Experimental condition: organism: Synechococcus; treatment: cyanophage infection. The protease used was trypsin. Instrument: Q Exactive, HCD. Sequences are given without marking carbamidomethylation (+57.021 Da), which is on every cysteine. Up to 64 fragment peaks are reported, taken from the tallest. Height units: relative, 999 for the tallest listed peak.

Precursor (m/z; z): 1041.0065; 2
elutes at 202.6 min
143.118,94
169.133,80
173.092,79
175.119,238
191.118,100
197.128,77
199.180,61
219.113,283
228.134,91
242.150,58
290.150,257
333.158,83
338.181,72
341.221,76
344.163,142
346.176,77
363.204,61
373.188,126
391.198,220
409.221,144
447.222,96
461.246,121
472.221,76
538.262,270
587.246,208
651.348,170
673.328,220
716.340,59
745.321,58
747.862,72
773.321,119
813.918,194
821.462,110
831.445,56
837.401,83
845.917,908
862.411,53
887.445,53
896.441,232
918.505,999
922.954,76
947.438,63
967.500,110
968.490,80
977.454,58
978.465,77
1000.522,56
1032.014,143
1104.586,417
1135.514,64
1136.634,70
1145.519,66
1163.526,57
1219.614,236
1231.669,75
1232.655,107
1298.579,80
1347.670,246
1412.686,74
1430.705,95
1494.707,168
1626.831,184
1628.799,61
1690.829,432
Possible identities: {"FAATPVM(ox)QDWPGLIEAYR": "probable, 90%"}
Mods: oxidation on M7
Chemical formula: C96H141N23O27S
Error: -5.0 ppm
Share of listed intensity explained: 76%
Bonds covered: 13 of 17
Order taken from the database: F1-A2, P5-V6, P11-L13
Marked peaks:
int(PV-CO)	169.133
int(AT)	173.092
y1	175.119
a2	191.118
int(PV)	197.128
b2	219.113
b3	290.150
y2	338.181
int(PVM(ox))	344.163
a4	363.204
b4-H2O	373.188
b4	391.198
y3	409.221
int(PVM(ox)Q)	472.221
y4	538.262
int(PVM(ox)QD)	587.246
y5	651.348
b7-H2O	716.340
y12^2	747.862
y14-CH4SO^2	813.918
y14-NH3^2	837.401
y14^2	845.917
b8	862.411
y15^2	896.441
y8	918.505
y16-H2O^2	922.954
parent-H2O^2	1032.014
y9	1104.586
b10-H2O	1145.519
b10	1163.526
y10	1219.614
y11	1347.670
y12-CH4SO	1430.705
y12	1494.707
y14-CH4SO	1626.831
y14	1690.829